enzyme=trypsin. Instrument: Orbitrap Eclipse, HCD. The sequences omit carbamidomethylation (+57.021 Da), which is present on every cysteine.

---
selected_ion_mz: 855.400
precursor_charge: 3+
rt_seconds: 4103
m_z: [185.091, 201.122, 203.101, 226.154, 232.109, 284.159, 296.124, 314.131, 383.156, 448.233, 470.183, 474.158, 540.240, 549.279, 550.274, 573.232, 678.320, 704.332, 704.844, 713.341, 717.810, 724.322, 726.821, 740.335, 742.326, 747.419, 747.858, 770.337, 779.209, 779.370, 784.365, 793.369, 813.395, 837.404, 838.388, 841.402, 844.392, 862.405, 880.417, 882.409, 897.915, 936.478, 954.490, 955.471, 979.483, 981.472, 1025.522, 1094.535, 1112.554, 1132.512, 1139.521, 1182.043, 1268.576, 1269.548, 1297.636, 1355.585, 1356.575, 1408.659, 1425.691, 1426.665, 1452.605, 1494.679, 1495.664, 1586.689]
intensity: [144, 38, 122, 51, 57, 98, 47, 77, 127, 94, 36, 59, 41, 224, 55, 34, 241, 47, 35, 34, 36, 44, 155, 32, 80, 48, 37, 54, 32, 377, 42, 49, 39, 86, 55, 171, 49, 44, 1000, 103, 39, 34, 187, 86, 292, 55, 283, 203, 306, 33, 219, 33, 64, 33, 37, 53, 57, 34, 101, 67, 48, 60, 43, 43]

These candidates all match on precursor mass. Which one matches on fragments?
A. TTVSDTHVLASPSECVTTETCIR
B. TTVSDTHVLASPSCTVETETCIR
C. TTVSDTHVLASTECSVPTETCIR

Option: A; peptide: TTVSDTHVLASPSECVTTETCIR. How many b and y ions does each candidate match? 21 for A, 15 for B and 13 for C.

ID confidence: confident, 99%
Peaks accounted for:
* 448.233 = y_3
* 549.279 = y_4
* 678.320 = y_5
* 779.370 = y_6
* 880.417 = y_7
* 979.483 = y_8
* 1139.521 = y_9
* 1268.576 = y_10
* 1355.585 = y_11
* 726.821 = y_12^2
* 770.337 = y_13^2
* 862.405 = y_15^2
* 203.101 = b_2
* 742.326 = b_7
* 841.402 = b_8
* 954.490 = b_9
* 1025.522 = b_10
* 1112.554 = b_11
* 1425.691 = b_14
* 713.341 = b_14^2
* 793.369 = b_15^2
* 717.810 = y_12-H2O^2
* 185.091 = b_2-H2O
* 284.159 = b_3-H2O
* 724.322 = b_7-H2O
* 936.478 = b_9-H2O
* 1094.535 = b_11-H2O
* 704.332 = b_14-H2O^2
* 784.365 = b_15-H2O^2
* 201.122 = TV internal
* 296.124 = PSE-H2O internal
* 314.131 = PSE internal
* 573.232 = PSECV internal